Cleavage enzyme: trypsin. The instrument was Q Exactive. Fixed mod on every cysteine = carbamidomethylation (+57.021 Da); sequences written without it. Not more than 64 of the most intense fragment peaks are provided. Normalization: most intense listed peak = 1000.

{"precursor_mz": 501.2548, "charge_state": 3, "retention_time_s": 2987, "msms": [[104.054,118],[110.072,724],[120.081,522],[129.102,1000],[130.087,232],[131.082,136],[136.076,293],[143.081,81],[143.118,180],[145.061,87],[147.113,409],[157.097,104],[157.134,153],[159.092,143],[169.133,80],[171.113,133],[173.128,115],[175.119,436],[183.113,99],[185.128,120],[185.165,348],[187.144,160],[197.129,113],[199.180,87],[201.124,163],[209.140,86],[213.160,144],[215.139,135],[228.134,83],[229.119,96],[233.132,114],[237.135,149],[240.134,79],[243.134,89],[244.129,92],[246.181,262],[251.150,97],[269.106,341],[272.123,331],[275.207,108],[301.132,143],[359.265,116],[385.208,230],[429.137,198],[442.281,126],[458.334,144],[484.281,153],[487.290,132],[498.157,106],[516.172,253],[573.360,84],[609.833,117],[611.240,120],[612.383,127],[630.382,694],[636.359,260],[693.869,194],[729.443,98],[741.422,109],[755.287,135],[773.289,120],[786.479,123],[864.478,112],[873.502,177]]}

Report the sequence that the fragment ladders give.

The 3+ precursor at m/z 501.2548 corresponds to a neutral mass of 1500.743 Da.

From the C-terminus, the y series, with water plus one proton (19.018) as its origin:
y1 147.113: +128.095 = K
y2 246.181: +99.068 = V
y3 359.265: +113.084 = L/I
y4 458.334: +99.069 = V
y5 573.360: +115.026 = D
y6 630.382: +57.022 = G
y7 729.443: +99.061 = V
y8 786.479: +57.036 = G
y9 873.502: +87.023 = S
Between the last y ion and the whole peptide (MH+): 628.25 = a gap, not read here

b ladder as read from the N-terminus, with a proton (1.007) as the base:
b2 269.106: +268.099 = possibly H + M (order not shown)
b3 429.137: +160.031 = C(+57.02)
b4 516.172: +87.035 = S

b 516.172 plus y 873.502 differs from the neutral mass plus two protons by 113.08 = L/I

Result: <gap 268.099>CSLSGVGDVLVK, incomplete where a mass is shown. L is written for L/I.

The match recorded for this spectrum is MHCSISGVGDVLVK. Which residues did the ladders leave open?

The gap of 268.099 is MH, calculated 268.099.
Peptide mass: 1500.743 Da (calculated).

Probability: 99%
Fragment matches: imm(M) at 104.05, imm(H) at 110.07, y1-H2O at 129.10, y1-NH3 at 130.09, y1 at 147.11, internal SGV at 244.13, y2 at 246.18, b2 at 269.11, internal VGD at 272.12, y3 at 359.27, internal GDVL at 385.21, b3 at 429.14, y4 at 458.33, b4-H2O at 498.16, b4 at 516.17, y5 at 573.36, b5-H2O at 611.24, y6 at 630.38, y7 at 729.44, b7-H2O at 755.29, y8 at 786.48, y9 at 873.50